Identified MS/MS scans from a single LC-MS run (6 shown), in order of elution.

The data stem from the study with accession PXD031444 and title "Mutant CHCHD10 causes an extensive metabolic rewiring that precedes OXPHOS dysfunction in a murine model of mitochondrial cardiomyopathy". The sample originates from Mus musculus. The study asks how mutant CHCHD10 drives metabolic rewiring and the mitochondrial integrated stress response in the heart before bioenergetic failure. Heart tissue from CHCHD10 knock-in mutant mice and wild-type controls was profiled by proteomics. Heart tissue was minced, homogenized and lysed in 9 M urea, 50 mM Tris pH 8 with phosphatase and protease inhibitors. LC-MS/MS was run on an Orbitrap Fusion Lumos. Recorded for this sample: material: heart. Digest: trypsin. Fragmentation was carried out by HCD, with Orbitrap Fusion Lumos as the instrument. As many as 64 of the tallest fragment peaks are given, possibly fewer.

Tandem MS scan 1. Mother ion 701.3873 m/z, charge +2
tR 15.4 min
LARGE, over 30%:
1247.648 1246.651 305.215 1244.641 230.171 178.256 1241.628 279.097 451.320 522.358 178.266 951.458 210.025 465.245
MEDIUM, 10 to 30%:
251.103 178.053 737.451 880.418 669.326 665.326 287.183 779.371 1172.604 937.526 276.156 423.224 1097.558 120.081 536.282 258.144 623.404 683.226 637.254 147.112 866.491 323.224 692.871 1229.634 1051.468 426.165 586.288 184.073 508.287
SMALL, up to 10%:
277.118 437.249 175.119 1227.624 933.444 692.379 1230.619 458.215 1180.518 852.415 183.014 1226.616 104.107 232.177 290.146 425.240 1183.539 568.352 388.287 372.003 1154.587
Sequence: (+304.21)-C(+57.02)AENTAK(+304.21)
How sure: secure, 99%
Modified residues: a TMTpro tag on the N-terminus, carbamidomethylation on C1 and a TMTpro tag on K7
Formula: C46[13C]14H102N12[15N]4O19S
Organism: Mus musculus
Residues whose order the peaks leave open: none
Assignments:
305.215	whole tag
451.320	y1
522.358	y2
951.458	b6
465.245	b1
737.451	y4
880.418	b5
665.326	b3
779.371	b4
937.526	y6
536.282	b2
623.404	y3
866.491	y5
692.871	precursor-NH3²⁺
508.287	a2
437.249	a1
933.444	b6-H2O
692.379	precursor-H2O²⁺
852.415	a5
425.240	y5-NH3²⁺

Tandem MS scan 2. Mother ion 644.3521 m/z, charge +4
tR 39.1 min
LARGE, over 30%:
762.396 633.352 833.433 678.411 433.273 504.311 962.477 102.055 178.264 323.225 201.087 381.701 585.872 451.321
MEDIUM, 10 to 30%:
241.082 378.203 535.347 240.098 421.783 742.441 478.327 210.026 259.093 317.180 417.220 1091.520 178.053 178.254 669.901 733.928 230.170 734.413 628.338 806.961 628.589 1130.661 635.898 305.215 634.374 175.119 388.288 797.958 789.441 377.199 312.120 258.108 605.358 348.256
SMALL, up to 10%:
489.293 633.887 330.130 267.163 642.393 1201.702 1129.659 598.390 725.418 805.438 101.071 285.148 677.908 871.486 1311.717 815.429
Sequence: (+304.21)-QAEEAEEQSNVNLAK(+304.21)FR at M+3
How sure: probable, 95%
Modified residues: a TMTpro tag on the N-terminus and a TMTpro tag on K15
Formula: C98[13C]14H181N27[15N]4O37
Residues whose order the peaks leave open: Q8-F16
Assignments:
762.396	b4
633.352	b3
833.433	b5
433.273	b1
504.311	b2
962.477	b6
102.055	imm. E
1091.520	b7
305.215	whole tag
175.119	y1
312.120	internal-AEE-H2O
605.358	a3
330.130	internal-AEE
805.438	a5
101.071	imm. Q
815.429	b5-H2O

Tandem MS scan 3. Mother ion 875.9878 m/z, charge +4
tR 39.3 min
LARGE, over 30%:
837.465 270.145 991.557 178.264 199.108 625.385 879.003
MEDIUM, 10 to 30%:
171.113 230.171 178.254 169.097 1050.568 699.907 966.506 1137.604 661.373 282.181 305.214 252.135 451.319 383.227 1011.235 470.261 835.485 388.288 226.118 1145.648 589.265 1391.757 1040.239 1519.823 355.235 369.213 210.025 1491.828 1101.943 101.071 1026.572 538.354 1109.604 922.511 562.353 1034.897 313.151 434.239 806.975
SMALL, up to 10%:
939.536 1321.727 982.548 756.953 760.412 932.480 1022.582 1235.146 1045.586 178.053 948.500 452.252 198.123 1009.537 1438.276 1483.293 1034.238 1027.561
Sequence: TPALSPQRPLTTQQPQSGTLK(+304.21)EPDSSK(+304.21)
How sure: secure, 99%
Modified residues: a TMTpro tag on K21 and a TMTpro tag on K27
Formula: C139[13C]14H256N38[15N]4O50
Organism: Mus musculus
Residues whose order the peaks leave open: T1-P2, P6-Q13, P15-Q16, T19-L20, P23-D24
Assignments:
837.465	y5
270.145	b3
991.557	y13²⁺
199.108	b2
625.385	y3
879.003	y11²⁺
171.113	a2
169.097	internal-PA
699.907	y7²⁺
966.506	y6
661.373	y13³⁺
282.181	internal-PAL
305.214	whole tag
252.135	b3-H2O
451.319	y1
383.227	b4
1011.235	y22³⁺
470.261	b5
835.485	y10²⁺
226.118	internal-PQ
1391.757	b13
1040.239	y23³⁺
1519.823	b14
355.235	a4
369.213	internal-PALS
1491.828	a14
101.071	imm. Q
538.354	y2
562.353	internal-K(+304.21)E
313.151	internal-SPQ
806.975	y9²⁺
982.548	y13-H2O²⁺
760.412	b14²⁺
948.500	y6-H2O
452.252	b5-H2O
198.123	internal-PQ-CO

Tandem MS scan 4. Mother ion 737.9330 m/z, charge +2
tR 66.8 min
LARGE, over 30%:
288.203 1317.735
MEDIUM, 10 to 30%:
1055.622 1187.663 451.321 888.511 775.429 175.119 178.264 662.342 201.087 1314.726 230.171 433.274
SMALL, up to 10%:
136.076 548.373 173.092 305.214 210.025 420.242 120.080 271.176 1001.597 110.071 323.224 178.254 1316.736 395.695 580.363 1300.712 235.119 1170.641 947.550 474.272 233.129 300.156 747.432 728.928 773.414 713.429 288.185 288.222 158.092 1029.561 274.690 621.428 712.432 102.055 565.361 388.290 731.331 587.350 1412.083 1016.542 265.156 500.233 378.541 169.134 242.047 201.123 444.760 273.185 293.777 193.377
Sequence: (+304.21)-N(+0.98)GGQILIADLR
How sure: secure, 99%
Modified residues: a TMTpro tag on the N-terminus and deamidation on N1
Formula: C58[13C]7H112N16[15N]2O20
Organism: Mus musculus
Residues whose order the peaks leave open: G2-Q4, A8-D9
Assignments:
288.203	y2
1055.622	y10
1187.663	b9
888.511	b6
775.429	b5
175.119	y1
662.342	b4
305.214	whole tag
420.242	b1
271.176	y2-NH3
1001.597	b7
1170.641	b9-NH3
474.272	y4
300.156	internal-IAD
747.432	a5
728.928	precursor-H2O²⁺
158.092	y1-NH3
587.350	y5

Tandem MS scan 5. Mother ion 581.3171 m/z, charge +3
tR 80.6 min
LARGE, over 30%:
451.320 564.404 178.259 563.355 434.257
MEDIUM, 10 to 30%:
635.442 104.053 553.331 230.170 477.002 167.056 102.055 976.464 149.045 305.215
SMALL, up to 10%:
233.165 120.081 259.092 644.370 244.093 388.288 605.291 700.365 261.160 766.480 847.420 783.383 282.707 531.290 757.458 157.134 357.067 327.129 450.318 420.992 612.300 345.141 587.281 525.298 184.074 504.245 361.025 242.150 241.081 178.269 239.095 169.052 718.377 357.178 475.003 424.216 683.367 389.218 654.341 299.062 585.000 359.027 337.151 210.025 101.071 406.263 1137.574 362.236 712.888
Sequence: FLQDTIEEMALK(+304.21)
How sure: secure, 99%
Modified residues: a TMTpro tag on K12
Formula: C72[13C]7H129N15[15N]2O24S
Organism: Mus musculus
Residues whose order the peaks leave open: F1-L2
Assignments:
451.320	y1
564.404	y2
635.442	y3
104.053	imm. M
102.055	imm. E
976.464	b8
305.215	whole tag
233.165	a2
120.081	imm. F
259.092	internal-EE
244.093	internal-QD
605.291	b5
700.365	b6-H2O
261.160	b2
766.480	y4
847.420	b7
282.707	y2²⁺
327.129	internal-QDT-H2O
345.141	internal-QDT
587.281	b5-H2O
504.245	b4
242.150	internal-LQ
241.081	internal-EE-H2O
718.377	b6
357.178	internal-LQD
389.218	b3
101.071	imm. Q

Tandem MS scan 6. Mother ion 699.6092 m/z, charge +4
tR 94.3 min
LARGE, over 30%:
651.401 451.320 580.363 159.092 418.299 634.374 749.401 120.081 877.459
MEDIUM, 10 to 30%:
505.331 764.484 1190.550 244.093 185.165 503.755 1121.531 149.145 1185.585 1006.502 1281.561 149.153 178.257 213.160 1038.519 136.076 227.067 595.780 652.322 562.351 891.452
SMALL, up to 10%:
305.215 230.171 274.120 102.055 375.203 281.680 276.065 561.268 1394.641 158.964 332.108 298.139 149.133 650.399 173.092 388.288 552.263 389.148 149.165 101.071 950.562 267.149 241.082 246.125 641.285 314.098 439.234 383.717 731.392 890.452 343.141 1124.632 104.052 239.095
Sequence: (+304.21)-LSEDQEDC(+57.02)ILYSSWLAEK(+304.21) at M+1
How sure: secure, 99%
Modified residues: a TMTpro tag on the N-terminus, carbamidomethylation on C8 and a TMTpro tag on K18
Formula: C111[13C]14H194N24[15N]4O41S
Organism: Mus musculus
Residues whose order the peaks leave open: L10-Y11
Assignments:
651.401	y3
451.320	y1
580.363	y2
159.092	imm. W
418.299	b1
634.374	b3
749.401	b4
877.459	b5
505.331	b2
764.484	y4
244.093	internal-DQ
1121.531	b7
1006.502	b6
1281.561	b8
136.076	imm. Y
562.351	y2-H2O
305.215	whole tag
274.120	internal-C(+57.02)I
102.055	imm. E
281.680	y2-H2O²⁺
276.065	internal-DC(+57.02)
1394.641	b9
332.108	internal-SED
389.148	internal-DC(+57.02)I
101.071	imm. Q
950.562	y5
246.125	internal-C(+57.02)I-CO
314.098	internal-SED-H2O
731.392	b4-H2O
1124.632	y7